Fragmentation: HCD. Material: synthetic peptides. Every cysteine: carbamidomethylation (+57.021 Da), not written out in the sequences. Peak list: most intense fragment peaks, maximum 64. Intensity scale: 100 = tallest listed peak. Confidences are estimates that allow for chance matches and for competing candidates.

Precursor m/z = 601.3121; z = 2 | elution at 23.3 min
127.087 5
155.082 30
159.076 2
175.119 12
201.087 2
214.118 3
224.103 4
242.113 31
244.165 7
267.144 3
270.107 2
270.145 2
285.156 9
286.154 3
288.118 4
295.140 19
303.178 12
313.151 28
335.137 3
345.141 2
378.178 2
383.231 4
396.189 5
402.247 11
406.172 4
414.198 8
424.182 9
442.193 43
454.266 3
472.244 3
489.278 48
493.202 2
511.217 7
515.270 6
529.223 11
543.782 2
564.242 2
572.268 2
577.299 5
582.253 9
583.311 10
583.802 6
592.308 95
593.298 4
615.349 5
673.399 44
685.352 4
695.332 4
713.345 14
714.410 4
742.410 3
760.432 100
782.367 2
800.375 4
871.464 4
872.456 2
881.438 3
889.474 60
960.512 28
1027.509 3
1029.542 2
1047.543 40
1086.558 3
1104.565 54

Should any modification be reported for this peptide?
No, none to report.

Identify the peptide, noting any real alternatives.
PGSAESALSVQR (confident, 99%)

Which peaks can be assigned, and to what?
* 760.432 = y7
* 592.308 = precursor-H2O++
* 889.474 = y8
* 1104.565 = y11
* 489.278 = y4
* 673.399 = y6
* 442.193 = b5
* 1047.543 = y10
* 242.113 = b3
* 155.082 = b2
* 960.512 = y9
* 313.151 = b4
* 295.140 = b4-H2O
* 713.345 = b8
* 175.119 = y1
* 303.178 = y2
* 529.223 = b6
* 402.247 = y3
* 424.182 = b5-H2O
* 582.253 = b7-H2O
* 285.156 = a4
* 414.198 = a5
* 511.217 = b6-H2O
* 515.270 = y10-H2O++
* 127.087 = a2
* 695.332 = b8-H2O
* 871.464 = y8-H2O
* 224.103 = b3-H2O
* 288.118 = int SAE
* 800.375 = b9
* 685.352 = a8
* 1086.558 = y11-H2O
* 1027.509 = b11
* 286.154 = y2-NH3
* 881.438 = b10-H2O
* 214.118 = a3
* 201.087 = int AE
* 782.367 = b9-H2O
* 543.782 = y11-H2O++
* 159.076 = int SA
* 270.107 = int SAE-H2O
* 345.141 = int GSAE

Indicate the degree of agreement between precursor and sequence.
Compared with the calculated m/z (601.3122), the error amounts to -0.2 ppm.